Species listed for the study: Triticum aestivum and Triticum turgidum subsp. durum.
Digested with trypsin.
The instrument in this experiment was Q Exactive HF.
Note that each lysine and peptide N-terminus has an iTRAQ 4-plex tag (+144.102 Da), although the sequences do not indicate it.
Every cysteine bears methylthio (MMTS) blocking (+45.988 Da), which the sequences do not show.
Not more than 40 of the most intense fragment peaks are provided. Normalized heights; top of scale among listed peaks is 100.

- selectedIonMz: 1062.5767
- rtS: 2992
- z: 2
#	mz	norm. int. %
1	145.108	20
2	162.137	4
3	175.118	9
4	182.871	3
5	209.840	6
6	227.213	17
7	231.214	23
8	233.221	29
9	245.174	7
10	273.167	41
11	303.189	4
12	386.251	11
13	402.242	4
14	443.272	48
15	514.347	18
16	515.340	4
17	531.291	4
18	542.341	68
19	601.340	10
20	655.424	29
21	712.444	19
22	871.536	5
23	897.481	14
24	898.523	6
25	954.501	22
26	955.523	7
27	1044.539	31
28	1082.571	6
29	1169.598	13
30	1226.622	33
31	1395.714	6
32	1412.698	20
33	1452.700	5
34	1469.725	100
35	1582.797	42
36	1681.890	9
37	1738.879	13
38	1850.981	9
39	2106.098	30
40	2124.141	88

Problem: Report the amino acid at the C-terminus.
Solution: Arginine (R)

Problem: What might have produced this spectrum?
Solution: QIGVIGWGSQGPAQAQNLR
Confidence in the match: very strong, 99%

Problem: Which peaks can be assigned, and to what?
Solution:
| m/z | ion |
|---|---|
| 145.108 | intact tag |
| 175.118 | y1 |
| 245.174 | a1 |
| 273.167 | b1 |
| 386.251 | b2 |
| 402.242 | y3 |
| 443.272 | b3 |
| 514.347 | a4 |
| 542.341 | b4 |
| 601.340 | y5 |
| 655.424 | b5 |
| 712.444 | b6 |
| 897.481 | y8 |
| 898.523 | b7 |
| 954.501 | y9 |
| 1082.571 | y10 |
| 1169.598 | y11 |
| 1226.622 | y12 |
| 1412.698 | y13 |
| 1452.700 | y14-NH3 |
| 1469.725 | y14 |
| 1582.797 | y15 |
| 1681.890 | y16 |
| 1738.879 | y17 |
| 2124.141 | prec |